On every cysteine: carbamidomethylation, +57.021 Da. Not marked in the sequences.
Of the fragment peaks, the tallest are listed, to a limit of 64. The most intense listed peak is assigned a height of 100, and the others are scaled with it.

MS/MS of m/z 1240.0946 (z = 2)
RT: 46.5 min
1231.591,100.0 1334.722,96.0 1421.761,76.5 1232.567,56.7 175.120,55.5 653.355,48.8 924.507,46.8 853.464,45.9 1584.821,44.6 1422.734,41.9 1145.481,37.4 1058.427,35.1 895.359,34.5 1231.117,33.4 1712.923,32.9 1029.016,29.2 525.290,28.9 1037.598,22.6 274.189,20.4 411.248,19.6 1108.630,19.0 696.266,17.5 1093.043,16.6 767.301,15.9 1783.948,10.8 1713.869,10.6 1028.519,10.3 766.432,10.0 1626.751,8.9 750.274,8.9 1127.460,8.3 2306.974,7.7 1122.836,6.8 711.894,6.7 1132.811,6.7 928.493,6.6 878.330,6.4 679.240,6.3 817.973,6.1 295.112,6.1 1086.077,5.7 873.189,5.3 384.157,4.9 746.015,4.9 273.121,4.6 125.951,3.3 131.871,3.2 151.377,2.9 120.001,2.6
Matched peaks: 175.120 = y(1); 274.189 = y(2); 411.248 = y(3); 525.290 = y(4); 653.355 = y(5); 766.432 = y(6); 853.464 = y(7); 924.507 = y(8); 1037.598 = y(9); 1108.630 = y(10); 1334.722 = y(12); 1421.761 = y(13); 1584.821 = y(14); 1028.519 = y(19)(2+); 1093.043 = y(20)(2+); 295.112 = b(2); 696.266 = b(6); 767.301 = b(7); 895.359 = b(8); 1058.427 = b(9); 679.240 = b(6)-17; 750.274 = b(7)-17; 878.330 = b(8)-17; 1127.460 = b(10)-18; 1231.591 = parent-17(2+); 273.121 = internal SNA
Rank 1: YMESNAAQYSPEALASIQNHVR (0.99)
Error: +6.0 ppm
Explained intensity: 71%
Bonds covered: 17 of 21
Protein: EF-hand domain-containing protein 1 (EFHC1, Q5JVL4)
Position in protein: 515-536
Order not shown by the fragments: Y1-M2, S4-A6, P11-E12

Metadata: Species sampled: Homo sapiens. enzyme=trypsin. Fragment ions were generated by HCD.